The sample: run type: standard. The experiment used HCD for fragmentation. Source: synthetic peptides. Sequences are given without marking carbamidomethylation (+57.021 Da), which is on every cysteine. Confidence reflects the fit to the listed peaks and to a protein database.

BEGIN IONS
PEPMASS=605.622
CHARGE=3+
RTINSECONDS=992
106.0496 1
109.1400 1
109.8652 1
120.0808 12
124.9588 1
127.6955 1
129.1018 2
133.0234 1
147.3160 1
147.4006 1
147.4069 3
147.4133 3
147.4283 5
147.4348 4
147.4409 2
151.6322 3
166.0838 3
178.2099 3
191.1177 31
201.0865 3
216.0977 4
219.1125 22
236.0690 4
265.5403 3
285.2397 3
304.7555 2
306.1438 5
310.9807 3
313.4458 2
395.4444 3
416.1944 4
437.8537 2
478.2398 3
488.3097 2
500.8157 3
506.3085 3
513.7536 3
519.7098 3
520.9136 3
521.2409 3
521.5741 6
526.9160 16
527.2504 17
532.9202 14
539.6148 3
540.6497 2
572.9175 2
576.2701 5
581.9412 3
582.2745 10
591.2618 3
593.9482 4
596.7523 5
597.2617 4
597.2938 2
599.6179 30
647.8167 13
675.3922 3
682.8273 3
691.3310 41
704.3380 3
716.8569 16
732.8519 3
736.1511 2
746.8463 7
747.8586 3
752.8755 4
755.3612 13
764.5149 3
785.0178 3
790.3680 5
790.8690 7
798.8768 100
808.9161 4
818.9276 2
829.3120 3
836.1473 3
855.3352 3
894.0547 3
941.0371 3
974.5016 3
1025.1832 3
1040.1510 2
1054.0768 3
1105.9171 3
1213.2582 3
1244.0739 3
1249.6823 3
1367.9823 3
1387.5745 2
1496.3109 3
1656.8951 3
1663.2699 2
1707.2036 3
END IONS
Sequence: AFSQSSSLTNHQRTHN (prob. 0.90)
Chemical formula: C74H115N27O27
Share of listed intensity explained: 53%
Measured neutral mass: 1813.844 Da
Fragment assignments:
y14++: 798.8768
y12++: 691.3310
a2: 191.1177
prec-H2O+++: 599.6179
b2: 219.1125
y14+++: 532.9202
y11++: 647.8167
y13++: 755.3612
immonium F: 120.0808
y13-NH3++: 746.8463
b8-H2O: 790.3680
b3: 306.1438
internal SQ: 216.0977
b4-H2O: 416.1944
y15+++: 581.9412